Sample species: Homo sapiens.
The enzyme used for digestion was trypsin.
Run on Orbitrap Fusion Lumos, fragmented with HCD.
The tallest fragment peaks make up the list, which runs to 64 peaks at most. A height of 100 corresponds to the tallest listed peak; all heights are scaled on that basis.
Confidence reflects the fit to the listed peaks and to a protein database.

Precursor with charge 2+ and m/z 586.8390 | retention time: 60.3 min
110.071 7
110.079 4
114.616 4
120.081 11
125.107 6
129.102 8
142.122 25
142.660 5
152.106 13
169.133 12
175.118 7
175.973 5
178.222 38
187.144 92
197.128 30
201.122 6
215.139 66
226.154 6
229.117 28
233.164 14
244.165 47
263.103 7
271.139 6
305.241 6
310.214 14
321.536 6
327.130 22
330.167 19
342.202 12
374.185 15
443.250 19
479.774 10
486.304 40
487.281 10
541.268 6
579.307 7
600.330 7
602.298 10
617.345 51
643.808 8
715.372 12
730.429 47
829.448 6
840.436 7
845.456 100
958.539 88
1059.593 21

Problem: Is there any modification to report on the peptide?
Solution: Yes, the peptide bears a diglycine remnant of ubiquitin on K7.

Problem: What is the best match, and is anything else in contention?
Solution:
1) LTLDLMK(+114.04)PK [0.99]

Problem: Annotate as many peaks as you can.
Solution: 244.165 = y2, 486.304 = y3, 617.345 = y4, 730.429 = y5, 845.456 = y6, 958.539 = y7, 479.774 = y7^2, 1059.593 = y8, 215.139 = b2, 443.250 = b4, 129.102 = y1-H2O, 226.154 = y2-H2O, 197.128 = b2-H2O, 310.214 = b3-H2O, 187.144 = a2, 201.122 = int LD-CO, 229.117 = int LD, 330.167 = int TLD, 342.202 = int LDL, 374.185 = int MK(+114.04), 602.298 = int DLMK(+114.04)

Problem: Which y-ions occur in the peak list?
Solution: y2, y3, y4, y5, y6, y7 and y8.

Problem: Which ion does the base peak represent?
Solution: m/z 845.456 corresponds to y6, i.e. the last 6 residues (DLMKPK), charge 1+.

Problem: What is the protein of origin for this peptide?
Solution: Ankyrin repeat domain-containing protein 13A (ANKRD13A, Q8IZ07), residues 211 to 219.